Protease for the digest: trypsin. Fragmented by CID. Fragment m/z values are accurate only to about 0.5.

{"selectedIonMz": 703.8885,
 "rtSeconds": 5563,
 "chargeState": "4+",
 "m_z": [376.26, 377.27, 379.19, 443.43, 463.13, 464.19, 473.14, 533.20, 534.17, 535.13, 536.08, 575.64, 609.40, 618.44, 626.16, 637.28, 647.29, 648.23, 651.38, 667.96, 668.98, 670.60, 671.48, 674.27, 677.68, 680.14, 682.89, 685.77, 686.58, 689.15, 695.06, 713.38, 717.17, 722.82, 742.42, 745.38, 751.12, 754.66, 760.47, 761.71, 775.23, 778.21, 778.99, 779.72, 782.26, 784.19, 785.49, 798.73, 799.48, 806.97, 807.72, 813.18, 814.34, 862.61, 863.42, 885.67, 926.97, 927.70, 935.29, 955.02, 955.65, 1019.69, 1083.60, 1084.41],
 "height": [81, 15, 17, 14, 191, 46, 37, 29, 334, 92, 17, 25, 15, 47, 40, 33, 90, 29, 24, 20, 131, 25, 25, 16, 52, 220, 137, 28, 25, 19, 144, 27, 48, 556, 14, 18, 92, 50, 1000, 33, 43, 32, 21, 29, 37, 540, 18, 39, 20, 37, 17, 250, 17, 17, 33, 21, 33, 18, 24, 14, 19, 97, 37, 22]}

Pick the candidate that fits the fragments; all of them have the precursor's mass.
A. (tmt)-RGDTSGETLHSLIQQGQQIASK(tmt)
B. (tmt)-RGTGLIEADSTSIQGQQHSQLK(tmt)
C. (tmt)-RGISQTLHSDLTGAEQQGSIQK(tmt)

A, (tmt)-RGDTSGETLHSLIQQGQQIASK(tmt). A count of matched b and y ions gives 24 for A, 4 for B and 8 for C.

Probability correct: 99%
Interpreted peaks:
m/z 376.26: y_1
m/z 463.13: y_2
m/z 534.17: y_3
m/z 647.29: y_4
m/z 685.77: b_11++
m/z 798.73: b_13++
m/z 926.97: b_15++
m/z 1019.69: b_17++
m/z 680.14: b_17+++
m/z 1083.60: b_18++
m/z 722.82: b_18+++
m/z 760.47: b_19+++
m/z 784.19: b_20+++
m/z 813.18: b_21+++
m/z 377.27: y_1 13C
m/z 464.19: y_2 13C
m/z 535.13: y_3 13C
m/z 648.23: y_4 13C